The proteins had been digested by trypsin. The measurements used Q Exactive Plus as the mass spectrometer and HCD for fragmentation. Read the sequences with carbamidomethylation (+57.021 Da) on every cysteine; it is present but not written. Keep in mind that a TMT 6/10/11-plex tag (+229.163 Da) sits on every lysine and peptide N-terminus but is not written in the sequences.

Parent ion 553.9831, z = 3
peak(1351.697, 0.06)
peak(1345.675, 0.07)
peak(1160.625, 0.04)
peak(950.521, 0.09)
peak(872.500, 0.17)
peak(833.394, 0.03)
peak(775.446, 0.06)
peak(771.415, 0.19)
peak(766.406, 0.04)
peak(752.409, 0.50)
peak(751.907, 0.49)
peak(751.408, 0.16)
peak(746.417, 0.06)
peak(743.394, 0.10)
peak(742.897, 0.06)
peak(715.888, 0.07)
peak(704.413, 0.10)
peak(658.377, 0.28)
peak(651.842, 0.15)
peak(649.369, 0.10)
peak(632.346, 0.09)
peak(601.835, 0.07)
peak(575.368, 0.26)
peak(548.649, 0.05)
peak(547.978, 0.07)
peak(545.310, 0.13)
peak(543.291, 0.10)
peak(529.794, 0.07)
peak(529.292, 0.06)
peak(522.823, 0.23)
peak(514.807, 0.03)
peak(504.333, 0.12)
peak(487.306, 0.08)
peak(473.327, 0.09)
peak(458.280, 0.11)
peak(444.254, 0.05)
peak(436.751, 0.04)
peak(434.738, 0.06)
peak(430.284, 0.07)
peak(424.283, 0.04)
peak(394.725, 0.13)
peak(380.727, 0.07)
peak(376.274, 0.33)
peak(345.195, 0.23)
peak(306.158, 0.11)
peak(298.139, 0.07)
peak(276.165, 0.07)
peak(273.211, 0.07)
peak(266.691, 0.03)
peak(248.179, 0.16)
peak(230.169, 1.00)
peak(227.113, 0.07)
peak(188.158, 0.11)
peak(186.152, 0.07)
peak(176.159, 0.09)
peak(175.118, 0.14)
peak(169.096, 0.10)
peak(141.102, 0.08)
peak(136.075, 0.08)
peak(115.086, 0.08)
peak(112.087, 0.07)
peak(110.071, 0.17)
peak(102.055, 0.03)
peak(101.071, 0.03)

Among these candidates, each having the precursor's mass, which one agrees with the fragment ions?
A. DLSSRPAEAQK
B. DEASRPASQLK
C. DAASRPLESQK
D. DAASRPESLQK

Chosen: A (DLSSRPAEAQK). Match counts for b and y ions: 16 for A, 3 for B, 4 for C and 4 for D.

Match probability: 99%
What each peak is: 376.274: y1, 504.333: y2, 575.368: y3, 704.413: y4, 775.446: y5, 872.500: y6, 436.751: y6^2+, 514.807: y7^2+, 601.835: y9^2+, 658.377: y10^2+, 345.195: b1, 458.280: b2, 545.310: b3, 632.346: b4, 394.725: b5^2+, 543.291: b8^2+, 487.306: y2-NH3, 649.369: y10-H2O^2+, 771.415: b5-NH3, 434.738: b6-NH3^2+, 430.284: a2, 547.978: p-H2O^3+, 298.139: internal PAE, 444.254: internal LSSR, 101.071: imm. Q, 102.055: imm. E, 112.087: imm. R-NH3, 230.169: intact tag